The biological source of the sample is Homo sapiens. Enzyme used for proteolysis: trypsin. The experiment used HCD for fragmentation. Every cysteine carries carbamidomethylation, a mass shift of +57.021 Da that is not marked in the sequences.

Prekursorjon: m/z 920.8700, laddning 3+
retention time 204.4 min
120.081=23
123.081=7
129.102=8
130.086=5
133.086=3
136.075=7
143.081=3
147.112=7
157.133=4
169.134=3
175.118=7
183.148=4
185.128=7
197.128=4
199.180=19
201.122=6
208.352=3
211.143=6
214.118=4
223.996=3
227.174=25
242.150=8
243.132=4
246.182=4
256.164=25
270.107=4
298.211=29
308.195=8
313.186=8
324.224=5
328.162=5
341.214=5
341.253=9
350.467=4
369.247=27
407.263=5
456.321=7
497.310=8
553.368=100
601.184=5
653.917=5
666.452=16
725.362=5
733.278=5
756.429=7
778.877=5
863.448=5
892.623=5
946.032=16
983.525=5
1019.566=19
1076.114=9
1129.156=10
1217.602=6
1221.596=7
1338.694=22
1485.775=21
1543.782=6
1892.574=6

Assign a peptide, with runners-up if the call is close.
  LLAAIQLFGANLDDYLHLLLPPIVK, 0.99

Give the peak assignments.
F immonium 120.08
y1-H2O 129.10
y1-NH3 130.09
Y immonium 136.08
internal AA 143.08
y1 147.11
internal LA-CO 157.13
internal LP-CO 183.15
internal LA 185.13
a2 199.18
internal LP 211.14
b2 227.17
internal IQ 242.15
y2 246.18
internal LAA 256.16
b3 298.21
internal LPP 308.20
internal AIQ 313.19
internal LLP 324.22
y3-H2O 341.25
b4 369.25
internal PPIV 407.26
y4 456.32
y5 553.37
y6 666.45
y8 892.62
y17++ 946.03
y18++ 1019.57
y19++ 1076.11

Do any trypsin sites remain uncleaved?
Missed cleavages: none.

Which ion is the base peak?
At m/z 553.368 the ion is y5, which denotes the last 5 residues (PPIVK), charge 1+.